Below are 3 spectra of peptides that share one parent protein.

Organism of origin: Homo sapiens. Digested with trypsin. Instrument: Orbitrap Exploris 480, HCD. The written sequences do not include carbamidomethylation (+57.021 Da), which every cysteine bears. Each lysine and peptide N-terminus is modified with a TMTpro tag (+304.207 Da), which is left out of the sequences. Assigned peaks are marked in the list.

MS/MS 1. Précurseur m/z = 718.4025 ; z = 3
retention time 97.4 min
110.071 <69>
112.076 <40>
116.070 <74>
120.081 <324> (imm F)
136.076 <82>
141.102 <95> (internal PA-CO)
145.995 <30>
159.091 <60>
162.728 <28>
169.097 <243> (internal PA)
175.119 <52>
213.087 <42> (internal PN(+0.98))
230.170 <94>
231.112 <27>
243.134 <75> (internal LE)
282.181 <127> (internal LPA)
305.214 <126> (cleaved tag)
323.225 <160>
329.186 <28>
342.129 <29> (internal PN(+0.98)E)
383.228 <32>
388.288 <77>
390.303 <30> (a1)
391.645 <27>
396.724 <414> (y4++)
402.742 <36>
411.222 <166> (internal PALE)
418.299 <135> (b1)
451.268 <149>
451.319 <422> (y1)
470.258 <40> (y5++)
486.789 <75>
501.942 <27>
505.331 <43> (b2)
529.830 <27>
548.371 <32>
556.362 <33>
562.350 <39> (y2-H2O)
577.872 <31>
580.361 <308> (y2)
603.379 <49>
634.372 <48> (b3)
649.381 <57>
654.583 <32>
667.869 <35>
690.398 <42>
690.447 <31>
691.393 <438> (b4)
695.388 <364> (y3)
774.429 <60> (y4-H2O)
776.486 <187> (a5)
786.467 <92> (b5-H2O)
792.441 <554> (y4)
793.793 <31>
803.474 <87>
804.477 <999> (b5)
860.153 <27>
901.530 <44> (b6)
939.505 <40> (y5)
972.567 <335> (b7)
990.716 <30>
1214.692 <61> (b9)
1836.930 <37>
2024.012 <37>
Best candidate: ISEGLPALEFPN(+0.98)EK, firm, 99%

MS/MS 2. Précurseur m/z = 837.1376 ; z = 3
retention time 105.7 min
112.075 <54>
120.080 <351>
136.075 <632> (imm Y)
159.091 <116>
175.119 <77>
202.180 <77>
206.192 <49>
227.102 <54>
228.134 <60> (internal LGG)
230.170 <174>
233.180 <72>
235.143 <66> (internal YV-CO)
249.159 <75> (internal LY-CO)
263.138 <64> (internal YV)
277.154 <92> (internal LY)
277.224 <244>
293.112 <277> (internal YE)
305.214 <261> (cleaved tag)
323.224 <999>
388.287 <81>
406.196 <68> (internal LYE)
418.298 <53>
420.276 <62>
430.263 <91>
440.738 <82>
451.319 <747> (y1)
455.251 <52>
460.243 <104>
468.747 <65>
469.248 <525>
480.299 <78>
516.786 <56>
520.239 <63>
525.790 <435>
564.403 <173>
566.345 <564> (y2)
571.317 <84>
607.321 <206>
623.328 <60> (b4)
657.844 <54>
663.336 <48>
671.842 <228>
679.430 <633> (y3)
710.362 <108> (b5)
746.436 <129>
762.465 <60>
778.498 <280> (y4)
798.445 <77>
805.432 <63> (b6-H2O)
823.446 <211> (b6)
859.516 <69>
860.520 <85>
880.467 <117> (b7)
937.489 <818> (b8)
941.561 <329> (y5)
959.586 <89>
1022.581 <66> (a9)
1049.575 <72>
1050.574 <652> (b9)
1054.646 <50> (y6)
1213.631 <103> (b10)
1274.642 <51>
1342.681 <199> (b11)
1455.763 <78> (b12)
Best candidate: SSSGSLGGLYELIYVLDK, firm, 99%

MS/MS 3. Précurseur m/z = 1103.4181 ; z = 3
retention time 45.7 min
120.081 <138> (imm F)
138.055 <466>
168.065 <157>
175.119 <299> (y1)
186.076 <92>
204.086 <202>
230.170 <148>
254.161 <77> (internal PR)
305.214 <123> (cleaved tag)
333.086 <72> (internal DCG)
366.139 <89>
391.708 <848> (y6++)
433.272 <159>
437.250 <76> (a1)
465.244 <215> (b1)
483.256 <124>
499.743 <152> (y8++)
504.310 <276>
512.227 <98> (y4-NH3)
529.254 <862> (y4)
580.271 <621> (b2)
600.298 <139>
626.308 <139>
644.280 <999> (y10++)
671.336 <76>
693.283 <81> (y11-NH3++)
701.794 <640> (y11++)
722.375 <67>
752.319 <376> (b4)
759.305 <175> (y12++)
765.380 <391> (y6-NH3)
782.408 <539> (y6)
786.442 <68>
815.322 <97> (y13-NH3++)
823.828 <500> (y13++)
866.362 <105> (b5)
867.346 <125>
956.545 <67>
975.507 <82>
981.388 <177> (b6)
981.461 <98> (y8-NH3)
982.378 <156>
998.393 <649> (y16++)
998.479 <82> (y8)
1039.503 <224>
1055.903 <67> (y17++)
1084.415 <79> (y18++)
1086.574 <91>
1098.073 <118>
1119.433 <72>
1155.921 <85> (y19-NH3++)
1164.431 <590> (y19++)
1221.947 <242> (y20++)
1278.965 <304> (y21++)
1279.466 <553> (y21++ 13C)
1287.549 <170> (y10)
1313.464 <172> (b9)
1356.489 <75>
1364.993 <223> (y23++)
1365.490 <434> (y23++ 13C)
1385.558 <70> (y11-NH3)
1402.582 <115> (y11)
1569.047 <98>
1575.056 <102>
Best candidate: CN(+0.98)GDNDCGDFSDEDDCESEPRPPCR, firm, 99%

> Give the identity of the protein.
Complement component C9 (C9, P02748).

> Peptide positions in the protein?
CNGDNDCGDFSDEDDCESEPRPPCR (119-143), SSSGSLGGLYELIYVLDK (347-364), ISEGLPALEFPNEK (546-559).

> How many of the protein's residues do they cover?
Residue count: 57 covered of 559 total (10%).